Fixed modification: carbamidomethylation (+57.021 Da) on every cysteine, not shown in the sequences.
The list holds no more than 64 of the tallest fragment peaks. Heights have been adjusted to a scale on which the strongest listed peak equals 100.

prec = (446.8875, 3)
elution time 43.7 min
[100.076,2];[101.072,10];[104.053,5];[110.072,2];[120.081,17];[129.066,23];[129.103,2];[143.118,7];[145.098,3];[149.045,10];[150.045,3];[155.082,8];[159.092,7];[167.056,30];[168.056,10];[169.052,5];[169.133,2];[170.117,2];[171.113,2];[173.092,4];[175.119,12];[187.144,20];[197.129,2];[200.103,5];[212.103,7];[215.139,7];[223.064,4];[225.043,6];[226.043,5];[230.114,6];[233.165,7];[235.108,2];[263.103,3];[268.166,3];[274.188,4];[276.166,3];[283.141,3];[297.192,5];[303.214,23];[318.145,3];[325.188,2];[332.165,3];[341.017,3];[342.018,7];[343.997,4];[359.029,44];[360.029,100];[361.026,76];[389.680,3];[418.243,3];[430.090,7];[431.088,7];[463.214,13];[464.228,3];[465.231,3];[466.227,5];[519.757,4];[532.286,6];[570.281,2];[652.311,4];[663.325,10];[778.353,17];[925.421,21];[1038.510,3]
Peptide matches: {"AGATLFDMNDKR": 0.99}
PTMs: none; Elemental formula: C56H91N17O19S; Backbone bonds with an ion: 10 of 11; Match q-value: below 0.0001; Protein match: Protein RecA (recA, P95469); Organism: Paracoccus denitrificans; Measured neutral mass: 1337.641 Da
Annotated peaks: {"101.072": "a2+", "104.053": "immonium M", "120.081": "immonium F", "129.066": "b2+", "175.119": "y1+", "200.103": "b3+", "212.103": "int. GAT-H2O", "230.114": "int. GAT", "283.141": "b4-H2O+", "303.214": "y2+", "332.165": "y5++", "389.680": "y6++", "418.243": "y3+", "463.214": "y7++", "519.757": "y8++", "532.286": "y4+", "570.281": "y9++", "663.325": "y5+", "778.353": "y6+", "925.421": "y7+", "1038.510": "y8+"}

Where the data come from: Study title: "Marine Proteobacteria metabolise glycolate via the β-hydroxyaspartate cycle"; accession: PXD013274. This sample is of Paracoccus denitrificans PD1222 origin. The sample: strain: PD1222; material: cells; time: mid-exponential phase; extract: SDS lysate, tryptic peptides (SP3). Proteins were cut into peptides with trypsin. Analysis was carried out on Q Exactive.